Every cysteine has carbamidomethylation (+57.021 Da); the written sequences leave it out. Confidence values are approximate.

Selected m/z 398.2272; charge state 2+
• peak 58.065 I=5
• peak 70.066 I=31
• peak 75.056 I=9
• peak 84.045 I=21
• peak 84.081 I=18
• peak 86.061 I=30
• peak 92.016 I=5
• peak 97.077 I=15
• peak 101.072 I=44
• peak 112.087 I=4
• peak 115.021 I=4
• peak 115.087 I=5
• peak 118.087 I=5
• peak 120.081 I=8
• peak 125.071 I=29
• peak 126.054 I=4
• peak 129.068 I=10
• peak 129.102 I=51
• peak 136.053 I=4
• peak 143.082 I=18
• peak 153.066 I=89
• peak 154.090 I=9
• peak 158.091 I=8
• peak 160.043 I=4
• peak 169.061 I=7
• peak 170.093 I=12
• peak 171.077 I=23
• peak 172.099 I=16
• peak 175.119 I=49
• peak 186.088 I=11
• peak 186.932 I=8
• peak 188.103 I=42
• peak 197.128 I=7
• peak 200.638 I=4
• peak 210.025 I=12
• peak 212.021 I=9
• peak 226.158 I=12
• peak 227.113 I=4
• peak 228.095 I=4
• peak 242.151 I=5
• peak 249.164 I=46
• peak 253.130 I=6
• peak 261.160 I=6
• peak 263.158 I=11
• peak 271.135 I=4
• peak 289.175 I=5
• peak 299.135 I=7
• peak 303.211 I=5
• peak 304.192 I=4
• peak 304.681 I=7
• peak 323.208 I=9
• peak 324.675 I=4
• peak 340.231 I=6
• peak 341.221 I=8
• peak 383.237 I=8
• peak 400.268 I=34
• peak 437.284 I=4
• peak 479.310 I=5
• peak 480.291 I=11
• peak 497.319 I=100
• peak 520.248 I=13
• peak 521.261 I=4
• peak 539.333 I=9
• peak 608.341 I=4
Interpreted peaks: 175.119 [y1+], 400.268 [y3+], 497.319 [y4+], 249.164 [y4++], 171.077 [b1+], 228.095 [b2+], 299.135 [b3+], 158.091 [y1-NH3+], 383.237 [y3-NH3+], 479.310 [y4-H2O+], 480.291 [y4-NH3+], 304.681 [y6-NH3++], 143.082 [a1+], 323.208 [internal PKP], 70.066 [P immonium], 84.045 [Q-NH3 immonium], 84.081 [K-NH3 immonium], 101.072 [Q immonium], 112.087 [R-NH3 immonium]
Rank 1: [Acetyl]-QGAPKPR
Estimated confidence: 85%
Also possible: none
PTMs: acetylation on the N-terminus
Formula: C34H58N12O10
Mass error: -0.0 ppm
Share of listed intensity explained: 46%
Cleavages seen: 5 of 6
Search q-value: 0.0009
From protein: Pre-mRNA-splicing factor SYF1 (Xab2, Q9DCD2)
Position in protein: 46-52
Species: Mus musculus

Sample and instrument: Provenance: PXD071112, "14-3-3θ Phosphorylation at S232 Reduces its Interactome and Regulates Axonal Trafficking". The sample is from Mus musculus. Conditions of this sample: material: cerebral cortex; genotype: Cre control; sex: male; time: 3 months of age; extract: anti-14-3-3θ immunoprecipitation. Digestion was done with trypsin. Instrument: LTQ Orbitrap Velos (fragmentation by HCD).